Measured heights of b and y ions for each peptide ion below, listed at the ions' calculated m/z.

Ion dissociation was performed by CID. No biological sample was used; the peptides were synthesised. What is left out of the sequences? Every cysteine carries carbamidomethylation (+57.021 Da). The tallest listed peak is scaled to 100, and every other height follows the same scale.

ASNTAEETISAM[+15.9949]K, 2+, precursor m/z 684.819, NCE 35
273.12/2 "b3+"
294.15/9 "y2+"
365.19/17 "y3+"
374.17/10 "b4+"
445.20/17 "b5+"
452.22/100 "y4+"
565.30/21 "y5+"
574.25/9 "b6+"
605.78/16 "y11++"
649.30/5 "y12++"
666.35/40 "y6+"
703.29/5 "b7+"
795.39/41 "y7+"
804.34/7 "b8+"
917.42/21 "b9+"
924.43/88 "y8+"
995.47/42 "y9+"
1004.45/9 "b10+"
1075.49/2 "b11+"
1096.52/13 "y10+"
1210.56/2 "y11+"
1222.53/7 "b12+"

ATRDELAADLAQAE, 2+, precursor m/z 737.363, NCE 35
219.10/2 "y2+"
329.19/8 "b3+"
347.16/10 "y3+"
414.71/1 "b8++"
418.19/10 "y4+"
444.22/2 "b4+"
472.23/5 "b9++"
528.77/17 "b10++"
531.28/8 "y5+"
564.29/25 "b11++"
573.26/8 "b5+"
628.32/40 "b12++"
646.30/19 "y6+"
651.32/2 "y12++"
663.84/100 "b13++"
686.35/20 "b6+"
701.84/2 "y13++"
717.34/12 "y7+"
757.38/28 "b7+"
788.38/12 "y8+"
828.42/45 "b8+"
901.46/5 "y9+"
943.45/34 "b9+"
1030.51/3 "y10+"
1056.53/38 "b10+"
1127.57/40 "b11+"
1255.63/21 "b12+"
1326.66/1 "b13+"

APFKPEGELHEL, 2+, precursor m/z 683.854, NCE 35
316.17/8 "b3+"
398.20/9 "y3+"
428.71/3 "b8++"
444.26/18 "b4+"
462.23/2 "y8++"
511.29/11 "y4+"
526.27/10 "y9++"
541.31/3 "b5+"
553.79/44 "b10++"
599.81/7 "y10++"
618.31/100 "b11++"
640.33/5 "y5+"
648.34/20 "y11++"
670.36/6 "b6+"
697.35/8 "y6+"
727.38/1 "b7+"
826.39/1 "y7+"
856.42/12 "b8+"
923.45/68 "y8+"
969.50/17 "b9+"
1051.54/8 "y9+"
1106.56/7 "b10+"
1198.61/3 "y10+"

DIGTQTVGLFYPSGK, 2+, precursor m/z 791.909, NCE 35
291.17/4 "y3+"
387.19/4 "b4+"
388.22/65 "y4+"
515.25/6 "b5+"
534.79/1 "y10++"
551.28/54 "y5+"
616.29/7 "b6+"
649.34/2 "y12++"
677.85/17 "y13++"
698.35/39 "y6+"
715.36/30 "b7+"
734.40/2 "y14++"
772.38/6 "b8+"
811.43/13 "y7+"
868.46/100 "y8+"
885.47/15 "b9+"
967.52/22 "y9+"
1032.54/28 "b10+"
1068.57/29 "y10+"
1195.60/49 "b11+"
1196.63/28 "y11+"
1292.65/2 "b12+"
1297.68/2 "y12+"
1354.70/9 "y13+"
1379.68/3 "b13+"
1436.71/1 "b14+"

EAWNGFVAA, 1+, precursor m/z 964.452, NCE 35
501.21/7 "b4+"
558.23/2 "b5+"
578.29/8 "y6+"
705.30/33 "b6+"
764.37/16 "y7+"
804.37/100 "b7+"
835.41/1 "y8+"
875.40/92 "b8+"